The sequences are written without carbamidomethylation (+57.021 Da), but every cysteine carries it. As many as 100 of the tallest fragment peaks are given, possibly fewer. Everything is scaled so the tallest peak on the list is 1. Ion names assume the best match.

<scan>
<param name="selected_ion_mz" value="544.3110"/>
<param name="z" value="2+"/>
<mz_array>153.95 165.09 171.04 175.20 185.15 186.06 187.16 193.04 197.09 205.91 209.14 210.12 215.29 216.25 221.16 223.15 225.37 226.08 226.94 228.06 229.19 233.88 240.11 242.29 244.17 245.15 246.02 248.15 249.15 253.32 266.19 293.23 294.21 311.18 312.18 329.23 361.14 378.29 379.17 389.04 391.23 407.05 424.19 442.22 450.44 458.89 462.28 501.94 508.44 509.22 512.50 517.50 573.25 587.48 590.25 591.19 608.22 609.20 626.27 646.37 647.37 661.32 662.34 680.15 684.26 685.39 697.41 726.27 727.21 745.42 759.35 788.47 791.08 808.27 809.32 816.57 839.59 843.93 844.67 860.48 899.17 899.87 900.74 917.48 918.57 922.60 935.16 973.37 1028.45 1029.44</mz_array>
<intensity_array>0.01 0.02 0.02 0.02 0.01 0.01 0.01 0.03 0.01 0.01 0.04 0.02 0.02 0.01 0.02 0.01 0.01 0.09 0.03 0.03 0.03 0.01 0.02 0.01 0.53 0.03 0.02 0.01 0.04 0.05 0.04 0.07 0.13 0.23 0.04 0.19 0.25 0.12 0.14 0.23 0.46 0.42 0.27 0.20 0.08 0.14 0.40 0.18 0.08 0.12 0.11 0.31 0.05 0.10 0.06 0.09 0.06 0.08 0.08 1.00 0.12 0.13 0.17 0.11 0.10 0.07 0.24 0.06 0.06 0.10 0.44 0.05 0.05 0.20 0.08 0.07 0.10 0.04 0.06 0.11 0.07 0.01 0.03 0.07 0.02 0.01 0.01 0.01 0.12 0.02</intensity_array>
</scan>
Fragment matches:
m/z 171.04: b1
m/z 226.08: y2-H2O
m/z 228.06: b2
m/z 244.17: y2
m/z 311.18: b3-H2O
m/z 329.23: b3
m/z 391.23: y3
m/z 424.19: b4-H2O
m/z 442.22: b4
m/z 450.44: y9-H2O++
m/z 462.28: y4
m/z 626.27: b6
m/z 646.37: y6
m/z 647.37: y6 isotope
m/z 697.41: b7
m/z 759.35: y7
m/z 860.48: y8
m/z 917.48: y9
m/z 918.57: y9 isotope
ID: (ac)-QGTILAAFPK, very likely
Modifications: acetylation on the N-terminus | Chemical formula: C51H82N12O14 | Calculated monoisotopic mass: 1086.6073 Da | Error: +0.1 ppm | Explained intensity: 47% | Bonds covered: 7 of 9 | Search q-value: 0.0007 | Protein match: Large ribosomal subunit protein uL24 (rplX, P0CI78) | Protein positions: 20-29 | Species: Bacillus subtilis | Measured neutral mass: 1086.607 Da | Order not fixed by the main ion series: L5-A6, P9-K10

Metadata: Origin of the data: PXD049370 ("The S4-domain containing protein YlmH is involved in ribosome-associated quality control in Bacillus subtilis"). Species: Bacillus subtilis subsp. subtilis str. 168. Experimental condition: strain: 168; material: cells; medium: LB; extract: anti-FLAG affinity pull-down, in-gel tryptic digest. The digesting enzyme was trypsin. MS/MS acquired on Q Exactive Plus. Low-resolution MS/MS; allow 0.5 m/z on fragment masses.